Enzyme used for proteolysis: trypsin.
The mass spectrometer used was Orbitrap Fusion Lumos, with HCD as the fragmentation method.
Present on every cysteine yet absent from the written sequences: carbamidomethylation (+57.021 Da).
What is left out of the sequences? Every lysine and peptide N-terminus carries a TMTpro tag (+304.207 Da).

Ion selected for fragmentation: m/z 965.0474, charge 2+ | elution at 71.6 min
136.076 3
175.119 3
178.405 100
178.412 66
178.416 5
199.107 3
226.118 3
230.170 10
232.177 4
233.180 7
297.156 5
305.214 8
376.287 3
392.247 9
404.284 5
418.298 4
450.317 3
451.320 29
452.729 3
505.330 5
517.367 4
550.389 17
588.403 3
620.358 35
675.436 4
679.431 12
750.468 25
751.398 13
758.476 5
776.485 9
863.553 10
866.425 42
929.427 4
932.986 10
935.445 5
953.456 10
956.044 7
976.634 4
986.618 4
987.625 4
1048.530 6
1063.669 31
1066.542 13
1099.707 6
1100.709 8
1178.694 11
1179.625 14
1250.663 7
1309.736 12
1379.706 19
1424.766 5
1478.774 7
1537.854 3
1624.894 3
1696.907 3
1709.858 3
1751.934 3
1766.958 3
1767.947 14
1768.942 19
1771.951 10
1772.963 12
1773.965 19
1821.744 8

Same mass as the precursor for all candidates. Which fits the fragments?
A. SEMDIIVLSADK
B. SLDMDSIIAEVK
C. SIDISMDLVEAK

The peptide is SLDMDSIIAEVK (B).

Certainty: 99%
Fragment assignments: 305.214 -> whole tag, 392.247 -> b(1), 451.320 -> y(1), 505.330 -> b(2), 550.389 -> y(2), 620.358 -> b(3), 679.431 -> y(3), 750.468 -> y(4), 751.398 -> b(4), 863.553 -> y(5), 866.425 -> b(5), 935.445 -> b(6)-H2O, 953.456 -> b(6), 956.044 -> precursor-H2O²⁺, 976.634 -> y(6), 1048.530 -> b(7)-H2O, 1063.669 -> y(7), 1066.542 -> b(7), 1178.694 -> y(8), 1179.625 -> b(8), 1250.663 -> b(9), 1309.736 -> y(9), 1379.706 -> b(10), 1424.766 -> y(10), 1478.774 -> b(11), 1537.854 -> y(11)